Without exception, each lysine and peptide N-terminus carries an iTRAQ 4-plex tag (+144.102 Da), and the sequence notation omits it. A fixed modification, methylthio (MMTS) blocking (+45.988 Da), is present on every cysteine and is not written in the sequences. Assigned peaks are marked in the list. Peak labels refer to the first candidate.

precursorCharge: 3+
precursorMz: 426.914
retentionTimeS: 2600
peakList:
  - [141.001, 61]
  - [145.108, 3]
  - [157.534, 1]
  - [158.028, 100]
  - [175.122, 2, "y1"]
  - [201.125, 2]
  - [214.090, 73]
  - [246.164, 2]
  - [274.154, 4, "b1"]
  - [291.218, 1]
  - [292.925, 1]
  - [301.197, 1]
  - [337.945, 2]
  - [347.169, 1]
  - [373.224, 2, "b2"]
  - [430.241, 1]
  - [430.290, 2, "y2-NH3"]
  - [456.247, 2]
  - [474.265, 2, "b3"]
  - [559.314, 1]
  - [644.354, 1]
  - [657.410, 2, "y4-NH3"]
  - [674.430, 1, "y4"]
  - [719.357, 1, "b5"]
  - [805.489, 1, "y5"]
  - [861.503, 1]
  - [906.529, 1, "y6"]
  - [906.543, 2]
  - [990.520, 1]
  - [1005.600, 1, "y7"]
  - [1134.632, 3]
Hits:
#1 EVTMNIKR (0.90)
Elemental formula: C49[13C]6H99N15[15N]2O15S; Theoretical neutral mass: 1277.7369 Da; Explained intensity: 7%; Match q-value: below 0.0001; Species: Acidithiobacillus ferrooxidans; Measured neutral mass: 1277.720 Da; Order taken from the database: I6-K7

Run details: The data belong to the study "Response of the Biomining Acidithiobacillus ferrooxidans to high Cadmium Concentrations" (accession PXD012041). The sample was taken from Acidithiobacillus ferrooxidans ATCC 53993. The sample: strain: ATCC 53993; material: cells; itraq mix: control (114), adapted to 100 mM CdSO4 (115), 60 min shock in 75 mM CdSO4 (116). The proteins had been digested by trypsin. Measured on TripleTOF 5600.